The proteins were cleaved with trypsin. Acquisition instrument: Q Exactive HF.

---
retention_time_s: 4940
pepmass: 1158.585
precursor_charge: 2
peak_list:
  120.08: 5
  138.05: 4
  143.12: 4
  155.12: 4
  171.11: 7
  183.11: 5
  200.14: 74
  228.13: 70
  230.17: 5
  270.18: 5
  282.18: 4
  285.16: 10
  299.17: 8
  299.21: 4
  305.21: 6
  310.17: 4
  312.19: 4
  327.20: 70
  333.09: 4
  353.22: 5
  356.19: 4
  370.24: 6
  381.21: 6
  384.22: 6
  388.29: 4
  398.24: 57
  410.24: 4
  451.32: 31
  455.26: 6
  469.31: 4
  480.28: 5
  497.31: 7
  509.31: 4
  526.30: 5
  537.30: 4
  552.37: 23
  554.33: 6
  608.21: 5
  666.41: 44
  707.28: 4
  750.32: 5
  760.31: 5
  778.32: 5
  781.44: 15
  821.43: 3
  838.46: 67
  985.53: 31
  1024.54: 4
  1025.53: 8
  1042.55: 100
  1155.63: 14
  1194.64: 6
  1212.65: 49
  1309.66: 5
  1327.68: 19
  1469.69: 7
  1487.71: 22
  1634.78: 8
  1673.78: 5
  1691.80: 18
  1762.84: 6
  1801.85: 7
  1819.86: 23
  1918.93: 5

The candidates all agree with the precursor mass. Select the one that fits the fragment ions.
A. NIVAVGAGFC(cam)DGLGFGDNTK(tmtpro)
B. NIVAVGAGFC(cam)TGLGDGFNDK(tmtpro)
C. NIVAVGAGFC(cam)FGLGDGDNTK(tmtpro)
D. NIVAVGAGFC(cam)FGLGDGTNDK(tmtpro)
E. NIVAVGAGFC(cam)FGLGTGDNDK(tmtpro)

Option A, NIVAVGAGFC(cam)DGLGFGDNTK(tmtpro). Matched b and y ions by option: 21 for A, 13 for B, 17 for C, 15 for D and 13 for E.

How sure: near certain
Peak identities:
ion	m/z
y1	451.32
y2	552.37
y3	666.41
y4	781.44
y5	838.46
y6	985.53
y7	1042.55
y8	1155.63
y9	1212.65
y10	1327.68
y11	1487.71
y12	1634.78
y13	1691.80
y14	1762.84
y15	1819.86
y16	1918.93
b2	228.13
b3	327.20
b4	398.24
b5	497.31
b6	554.33
y5-NH3	821.43
y7-H2O	1024.54
y7-NH3	1025.53
y9-H2O	1194.64
y10-H2O	1309.66
y11-H2O	1469.69
y13-H2O	1673.78
y15-H2O	1801.85
b3-NH3	310.17
b4-NH3	381.21
b5-NH3	480.28
b6-NH3	537.30
a2	200.14
a3	299.21
a4	370.24
a5	469.31
internal VA-CO	143.12
internal VA	171.11
internal VGAG	285.16
internal AVGA	299.17
internal C(cam)DG	333.09
immonium F	120.08
whole tag	305.21